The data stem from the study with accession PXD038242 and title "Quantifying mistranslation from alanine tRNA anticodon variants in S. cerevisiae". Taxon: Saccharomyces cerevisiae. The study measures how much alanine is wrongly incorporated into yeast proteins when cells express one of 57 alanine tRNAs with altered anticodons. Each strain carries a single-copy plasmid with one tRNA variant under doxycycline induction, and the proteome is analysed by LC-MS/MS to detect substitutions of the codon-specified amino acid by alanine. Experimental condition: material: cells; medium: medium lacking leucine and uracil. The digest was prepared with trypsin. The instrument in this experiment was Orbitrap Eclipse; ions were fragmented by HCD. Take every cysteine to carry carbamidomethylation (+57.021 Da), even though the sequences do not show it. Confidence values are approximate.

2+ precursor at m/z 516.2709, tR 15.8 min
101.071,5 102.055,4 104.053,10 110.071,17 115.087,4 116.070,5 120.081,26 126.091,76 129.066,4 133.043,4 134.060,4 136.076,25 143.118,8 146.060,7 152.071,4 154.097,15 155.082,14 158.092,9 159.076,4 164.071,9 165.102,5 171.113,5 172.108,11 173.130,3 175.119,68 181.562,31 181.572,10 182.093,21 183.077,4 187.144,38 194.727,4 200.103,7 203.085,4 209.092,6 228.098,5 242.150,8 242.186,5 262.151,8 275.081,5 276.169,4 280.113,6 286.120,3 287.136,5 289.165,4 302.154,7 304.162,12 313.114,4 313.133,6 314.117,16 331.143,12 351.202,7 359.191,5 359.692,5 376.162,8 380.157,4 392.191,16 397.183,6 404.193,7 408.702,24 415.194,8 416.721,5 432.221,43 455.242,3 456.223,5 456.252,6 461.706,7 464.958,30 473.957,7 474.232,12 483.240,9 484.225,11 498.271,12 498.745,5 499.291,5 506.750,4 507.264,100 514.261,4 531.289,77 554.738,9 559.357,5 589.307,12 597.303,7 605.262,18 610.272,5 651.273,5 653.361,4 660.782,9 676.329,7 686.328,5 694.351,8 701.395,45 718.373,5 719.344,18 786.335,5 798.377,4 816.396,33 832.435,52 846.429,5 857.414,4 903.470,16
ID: QAMK[Acetyl]VQER 99%
Modifications: acetylation on K4 | Formula: C42H74N14O14S | Calculated monoisotopic mass: 1030.5230 Da | Precursor error: +4.1 ppm | Observed mass: 1030.527 Da | Order not fixed by the main ion series: none
Peak identities: 101.071 a1, 102.055 imm E, 104.053 imm M, 126.091 imm K(ac)-NH3, 143.118 imm K(ac), 158.092 y1-NH3, 172.108 a2, 175.119 y1, 182.093 b2-H2O, 183.077 b2-NH3, 200.103 b2, 203.085 internal-AM, 287.136 y2-NH3, 302.154 internal-MK[Acetyl], 304.162 y2, 313.133 b3-H2O, 314.117 b3-NH3, 331.143 b3, 351.202 y5^2, 415.194 y3-NH3, 416.721 y6^2, 432.221 y3, 483.240 b4-H2O, 484.225 b4-NH3, 507.264 precursor-H2O^2, 514.261 y4-NH3, 531.289 y4, 701.395 y5, 832.435 y6, 857.414 b7, 903.470 y7